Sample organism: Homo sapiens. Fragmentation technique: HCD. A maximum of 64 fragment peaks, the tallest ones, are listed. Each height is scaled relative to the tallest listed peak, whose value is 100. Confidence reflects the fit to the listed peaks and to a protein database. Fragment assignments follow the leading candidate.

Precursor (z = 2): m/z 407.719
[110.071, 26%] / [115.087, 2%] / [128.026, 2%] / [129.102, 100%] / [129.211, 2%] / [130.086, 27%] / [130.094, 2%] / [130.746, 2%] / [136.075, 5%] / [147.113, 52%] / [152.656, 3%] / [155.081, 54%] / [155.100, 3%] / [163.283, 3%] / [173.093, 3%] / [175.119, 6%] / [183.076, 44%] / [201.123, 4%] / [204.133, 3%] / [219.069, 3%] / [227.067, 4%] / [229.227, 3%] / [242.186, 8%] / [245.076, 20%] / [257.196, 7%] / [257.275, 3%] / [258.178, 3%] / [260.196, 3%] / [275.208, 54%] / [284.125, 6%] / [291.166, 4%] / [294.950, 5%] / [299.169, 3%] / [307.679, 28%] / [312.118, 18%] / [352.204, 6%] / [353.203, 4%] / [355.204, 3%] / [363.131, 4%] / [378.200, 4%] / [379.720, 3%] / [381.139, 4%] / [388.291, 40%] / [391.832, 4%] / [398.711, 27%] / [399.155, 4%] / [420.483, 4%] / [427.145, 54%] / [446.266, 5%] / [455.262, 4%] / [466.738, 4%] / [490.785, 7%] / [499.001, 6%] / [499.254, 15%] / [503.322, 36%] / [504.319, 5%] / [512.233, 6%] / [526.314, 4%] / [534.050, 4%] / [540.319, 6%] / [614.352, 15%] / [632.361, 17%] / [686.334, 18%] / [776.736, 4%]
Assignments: 147.113 y1, 275.208 y2, 388.291 y3, 503.322 y4, 632.361 y5, 352.204 y6 2+, 183.076 b2, 312.118 b3, 427.145 b4, 129.102 y1-H2O, 130.086 y1-NH3, 257.196 y2-H2O, 258.178 y2-NH3, 614.352 y5-H2O, 307.679 y5-H2O 2+, 155.081 a2, 284.125 a3, 398.711 precursor-H2O 2+, 227.067 internal-ED-H2O, 242.186 internal-IK, 245.076 internal-ED
Plausible peptides:
  [Gln->pyro-Glu]-QAEDIKK | secure
Calculated mass: 813.4232 Da | Explained intensity: 74% | Cleavages seen: 6 of 6 | Residues the ladder does not order: none